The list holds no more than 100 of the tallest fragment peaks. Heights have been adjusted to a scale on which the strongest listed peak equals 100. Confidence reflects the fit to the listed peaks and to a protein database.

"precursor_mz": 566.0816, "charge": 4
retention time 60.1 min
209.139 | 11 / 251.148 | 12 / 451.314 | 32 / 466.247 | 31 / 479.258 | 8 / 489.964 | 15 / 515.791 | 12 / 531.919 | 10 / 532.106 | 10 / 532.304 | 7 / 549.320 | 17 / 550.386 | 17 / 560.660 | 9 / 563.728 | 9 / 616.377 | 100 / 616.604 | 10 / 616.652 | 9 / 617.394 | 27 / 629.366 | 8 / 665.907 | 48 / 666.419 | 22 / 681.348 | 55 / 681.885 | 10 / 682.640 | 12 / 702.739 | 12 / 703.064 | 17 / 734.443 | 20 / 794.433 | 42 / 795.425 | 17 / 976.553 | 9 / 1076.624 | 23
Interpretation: [TMTpro]-FNDIHVPVRLESVK[TMTpro]
Match probability: 0.90
Modifications: a TMTpro tag on the N-terminus and a TMTpro tag on K14
Chemical formula: C91[13C]14H171N23[15N]4O27
Calculated mass: 2260.3189 Da
Backbone bonds with an ion: 6 of 13
Precursor neutral mass: 2260.297 Da
Residues the ladder does not order: F1-D3, P7-S12
Explained peaks: int(IH) at 251.148; y1 at 451.314; b5++ at 466.247; y10+++ at 489.964; b6++ at 515.791; y2 at 550.386; y8++ at 616.377; y9++ at 665.907; b3 at 681.348; y10++ at 734.443; b4 at 794.433

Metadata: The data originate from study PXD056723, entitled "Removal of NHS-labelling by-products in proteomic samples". The study covers Homo sapiens and Bos taurus. Experimental condition: strain: Expi293; material: cell line tryptic peptides; treatment: Tris quench. enzyme=trypsin. Mass spectrometer: Orbitrap Ascend. Fragmentation method: HCD.